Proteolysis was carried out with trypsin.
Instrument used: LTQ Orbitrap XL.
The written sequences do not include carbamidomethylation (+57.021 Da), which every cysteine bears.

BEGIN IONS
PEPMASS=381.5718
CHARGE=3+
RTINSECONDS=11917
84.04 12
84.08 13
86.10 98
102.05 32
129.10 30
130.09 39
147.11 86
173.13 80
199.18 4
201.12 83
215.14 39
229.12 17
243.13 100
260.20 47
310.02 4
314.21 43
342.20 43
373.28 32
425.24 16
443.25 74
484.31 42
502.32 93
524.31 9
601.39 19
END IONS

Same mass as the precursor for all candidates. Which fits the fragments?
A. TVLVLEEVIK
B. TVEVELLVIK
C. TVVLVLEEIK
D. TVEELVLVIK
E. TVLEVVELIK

Candidate E, TVLEVVELIK. b and y ions with a match: 4 for A, 3 for B, 3 for C, 3 for D and 8 for E.

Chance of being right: 99%
Explained peaks: 147.11 [y1], 260.20 [y2], 373.28 [y3], 502.32 [y4], 601.39 [y5], 201.12 [b2], 314.21 [b3], 443.25 [b4], 129.10 [y1-H2O], 130.09 [y1-NH3], 484.31 [y4-H2O], 425.24 [b4-H2O], 524.31 [b5-H2O], 173.13 [a2], 215.14 [int. LE-CO], 229.12 [int. EV], 243.13 [int. LE], 342.20 [int. VLE], 84.04 [imm(E-H2O)], 84.08 [imm(K-NH3)], 86.10 [imm(L/I)], 102.05 [imm(E)]